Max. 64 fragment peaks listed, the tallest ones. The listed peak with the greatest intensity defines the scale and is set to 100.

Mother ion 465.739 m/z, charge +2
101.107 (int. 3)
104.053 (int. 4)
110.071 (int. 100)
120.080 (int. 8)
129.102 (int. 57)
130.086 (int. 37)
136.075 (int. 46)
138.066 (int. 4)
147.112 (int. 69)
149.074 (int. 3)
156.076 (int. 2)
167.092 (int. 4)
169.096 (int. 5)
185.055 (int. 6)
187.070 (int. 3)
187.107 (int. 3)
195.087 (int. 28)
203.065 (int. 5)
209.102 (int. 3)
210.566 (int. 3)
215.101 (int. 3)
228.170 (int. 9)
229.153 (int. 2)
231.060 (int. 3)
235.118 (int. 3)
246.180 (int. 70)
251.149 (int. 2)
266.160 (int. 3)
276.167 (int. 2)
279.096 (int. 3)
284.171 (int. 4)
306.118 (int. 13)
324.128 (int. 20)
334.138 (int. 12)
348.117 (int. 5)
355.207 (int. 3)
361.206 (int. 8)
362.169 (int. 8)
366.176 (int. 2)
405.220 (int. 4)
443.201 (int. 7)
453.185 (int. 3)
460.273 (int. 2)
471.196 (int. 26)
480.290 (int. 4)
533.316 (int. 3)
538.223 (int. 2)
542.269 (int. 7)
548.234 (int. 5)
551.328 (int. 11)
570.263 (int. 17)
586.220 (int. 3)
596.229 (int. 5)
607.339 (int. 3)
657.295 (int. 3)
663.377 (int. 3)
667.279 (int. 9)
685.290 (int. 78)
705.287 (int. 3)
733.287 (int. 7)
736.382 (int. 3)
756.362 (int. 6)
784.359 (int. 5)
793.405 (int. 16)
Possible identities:
1. HGEFVDVK 0.99
Mods: none; Source protein: thioredoxin-dependent peroxiredoxin (LOC116290923, A0A6P8HMN3); Location: 68-75; Stretches of unproven order: none
Labelled peaks: 101.107 -> immonium K, 110.071 -> immonium H, 120.080 -> immonium F, 129.102 -> y1-H2O, 130.086 -> y1-NH3, 147.112 -> y1, 167.092 -> a2, 187.070 -> internal-GE, 187.107 -> internal-VD-CO, 195.087 -> b2, 215.101 -> internal-VD, 228.170 -> y2-H2O, 229.153 -> y2-NH3, 246.180 -> y2, 306.118 -> b3-H2O, 324.128 -> b3, 334.138 -> internal-GEF, 361.206 -> y3, 362.169 -> internal-FVD, 443.201 -> a4, 453.185 -> b4-H2O, 460.273 -> y4, 471.196 -> b4, 542.269 -> a5, 570.263 -> b5, 607.339 -> y5, 657.295 -> a6, 667.279 -> b6-H2O, 685.290 -> b6, 736.382 -> y6, 756.362 -> a7, 784.359 -> b7, 793.405 -> y7

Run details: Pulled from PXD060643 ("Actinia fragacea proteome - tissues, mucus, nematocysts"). This sample is of Actinia fragacea origin. Experimental condition: extract: SDT buffer protein extract, trypsin digest. Cleavage enzyme: trypsin. Measured on Q Exactive HF.